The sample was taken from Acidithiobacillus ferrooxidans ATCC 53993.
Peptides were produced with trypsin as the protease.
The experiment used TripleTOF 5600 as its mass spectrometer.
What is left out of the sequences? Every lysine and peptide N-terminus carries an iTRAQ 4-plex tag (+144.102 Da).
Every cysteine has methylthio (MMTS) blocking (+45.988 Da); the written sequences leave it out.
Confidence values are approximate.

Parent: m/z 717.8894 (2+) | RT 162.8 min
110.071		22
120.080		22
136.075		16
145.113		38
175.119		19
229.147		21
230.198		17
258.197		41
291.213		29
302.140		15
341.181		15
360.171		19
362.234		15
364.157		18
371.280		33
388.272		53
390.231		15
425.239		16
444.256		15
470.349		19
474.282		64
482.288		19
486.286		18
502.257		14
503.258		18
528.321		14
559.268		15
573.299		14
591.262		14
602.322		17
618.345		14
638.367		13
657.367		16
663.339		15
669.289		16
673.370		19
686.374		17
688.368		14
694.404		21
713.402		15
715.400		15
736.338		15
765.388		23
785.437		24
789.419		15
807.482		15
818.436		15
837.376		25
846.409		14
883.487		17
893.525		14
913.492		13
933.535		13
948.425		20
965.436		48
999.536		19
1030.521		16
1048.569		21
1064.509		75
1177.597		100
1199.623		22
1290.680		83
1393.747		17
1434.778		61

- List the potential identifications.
  IIVQCVDWLR
ID confidence: confident, 99%

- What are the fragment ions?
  {"y1": 175.119, "a1": 230.198, "b1": 258.197, "b2": 371.280, "b3": 470.349, "y3": 474.282, "y5": 688.368, "y6": 837.376, "y7-NH3": 948.425, "y7": 965.436, "y8": 1064.509, "y9": 1177.597, "precursor": 1434.778}

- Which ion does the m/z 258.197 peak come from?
  mz=258.197; ion=b1; description=the first residue (I), charge 1+

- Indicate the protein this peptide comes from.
  NADH-quinone oxidoreductase subunit D (nuoD, B5EN68), residues 295 to 304.

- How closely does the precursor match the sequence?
  The error is -0.2 ppm relative to the theoretical m/z of 717.8895.

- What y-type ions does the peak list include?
  y1, y3, y5, y6, y7, y8 and y9.